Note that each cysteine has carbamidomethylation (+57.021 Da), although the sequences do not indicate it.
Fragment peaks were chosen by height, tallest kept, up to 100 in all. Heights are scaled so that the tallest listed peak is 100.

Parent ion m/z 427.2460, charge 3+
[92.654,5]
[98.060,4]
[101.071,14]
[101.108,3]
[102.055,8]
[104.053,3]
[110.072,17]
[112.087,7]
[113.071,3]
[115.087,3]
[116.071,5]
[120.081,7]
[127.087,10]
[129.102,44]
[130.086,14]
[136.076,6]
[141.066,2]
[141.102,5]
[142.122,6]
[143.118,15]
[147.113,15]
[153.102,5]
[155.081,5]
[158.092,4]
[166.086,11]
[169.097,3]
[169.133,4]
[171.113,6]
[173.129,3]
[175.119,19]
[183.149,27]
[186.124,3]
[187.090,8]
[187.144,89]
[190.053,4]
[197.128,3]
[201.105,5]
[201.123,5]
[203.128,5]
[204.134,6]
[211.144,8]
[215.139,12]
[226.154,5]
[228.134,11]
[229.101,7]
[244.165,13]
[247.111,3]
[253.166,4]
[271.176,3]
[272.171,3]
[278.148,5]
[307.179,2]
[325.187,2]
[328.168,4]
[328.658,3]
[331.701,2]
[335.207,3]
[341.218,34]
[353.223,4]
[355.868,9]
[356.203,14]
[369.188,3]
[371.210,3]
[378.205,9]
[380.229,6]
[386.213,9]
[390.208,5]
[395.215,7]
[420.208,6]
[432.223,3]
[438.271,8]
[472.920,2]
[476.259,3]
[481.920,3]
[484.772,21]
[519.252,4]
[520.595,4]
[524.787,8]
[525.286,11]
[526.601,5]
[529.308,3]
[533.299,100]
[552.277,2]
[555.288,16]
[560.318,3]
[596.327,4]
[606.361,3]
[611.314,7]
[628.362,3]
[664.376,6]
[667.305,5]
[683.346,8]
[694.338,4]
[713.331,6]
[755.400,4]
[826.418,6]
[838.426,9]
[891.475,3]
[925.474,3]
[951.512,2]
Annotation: y_1 175.119, y_3 386.213, y_5++ 307.179, y_6++ 371.210, y_8++ 484.772, y_9++ 533.299, y_9+++ 355.868, b_2 215.139, y_1-NH3 158.092, y_3-NH3 369.188, y_4-NH3 525.286, y_5-NH3 596.327, y_7-NH3 838.426, y_8-NH3 951.512, y_8-NH3++ 476.259, y_9-NH3++ 524.787, b_2-H2O 197.128, a_2 187.144, int(PIN) 325.187, int(QAR) 356.203, int(IPIN) 438.271, Q immonium 101.071, R-NH3 immonium 112.087
Peptide: TIPINQARPNR
Reliability: 0.99
Theoretical neutral mass: 1278.7157 Da | Mass error: +0.4 ppm | Explained intensity: 40% | Backbone bonds with an ion: 6 of 10 | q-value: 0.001 | Precursor neutral mass: 1278.716 Da | Residues the ladder does not order: T1-I2, I4-N5, A7-R8, P9-N10

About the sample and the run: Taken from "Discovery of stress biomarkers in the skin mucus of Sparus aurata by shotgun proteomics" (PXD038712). The sample derives from Sparus aurata. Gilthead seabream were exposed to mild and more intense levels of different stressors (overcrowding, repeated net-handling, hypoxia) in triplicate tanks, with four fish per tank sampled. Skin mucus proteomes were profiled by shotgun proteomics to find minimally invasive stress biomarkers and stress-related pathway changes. Sample details: material: skin mucus; treatment: hypoxia. Enzyme: trypsin. Instrument of acquisition: Q Exactive.